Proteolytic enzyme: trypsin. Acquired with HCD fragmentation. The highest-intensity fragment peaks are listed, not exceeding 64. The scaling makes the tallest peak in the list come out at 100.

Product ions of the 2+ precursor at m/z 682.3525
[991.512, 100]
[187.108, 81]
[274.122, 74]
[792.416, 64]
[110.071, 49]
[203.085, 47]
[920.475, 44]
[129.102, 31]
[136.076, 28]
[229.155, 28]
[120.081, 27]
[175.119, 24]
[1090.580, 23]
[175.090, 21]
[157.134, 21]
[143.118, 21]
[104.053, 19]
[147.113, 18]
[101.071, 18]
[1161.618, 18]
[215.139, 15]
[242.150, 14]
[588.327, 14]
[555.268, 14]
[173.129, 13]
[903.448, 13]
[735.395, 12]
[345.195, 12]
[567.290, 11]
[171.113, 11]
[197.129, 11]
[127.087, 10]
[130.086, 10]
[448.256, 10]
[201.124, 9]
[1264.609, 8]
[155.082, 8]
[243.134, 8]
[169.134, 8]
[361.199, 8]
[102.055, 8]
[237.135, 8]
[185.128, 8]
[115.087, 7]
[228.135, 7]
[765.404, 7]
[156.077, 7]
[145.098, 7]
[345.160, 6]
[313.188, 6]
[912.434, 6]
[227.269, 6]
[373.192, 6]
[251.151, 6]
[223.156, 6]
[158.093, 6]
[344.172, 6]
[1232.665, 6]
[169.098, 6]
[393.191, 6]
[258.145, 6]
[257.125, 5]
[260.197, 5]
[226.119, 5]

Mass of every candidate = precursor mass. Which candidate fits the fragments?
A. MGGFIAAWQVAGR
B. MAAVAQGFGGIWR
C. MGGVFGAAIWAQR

MAAVAQGFGGIWR, candidate B.

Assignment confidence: 0.99
Peak assignments:
101.071 immonium Q
104.053 immonium M
120.081 immonium F
143.118 internal-AV-CO
158.093 y1-NH3
171.113 internal-AV
175.090 a2
175.119 y1
203.085 b2
228.135 internal-GGI
242.150 internal-AAV
257.125 internal-AQG
274.122 b3
313.188 internal-AAVA
344.172 y2-NH3
345.195 a4
361.199 y2
373.192 b4
588.327 y5
735.395 y6
792.416 y7
903.448 y8-NH3
920.475 y8
991.512 y9
1090.580 y10
1161.618 y11
1232.665 y12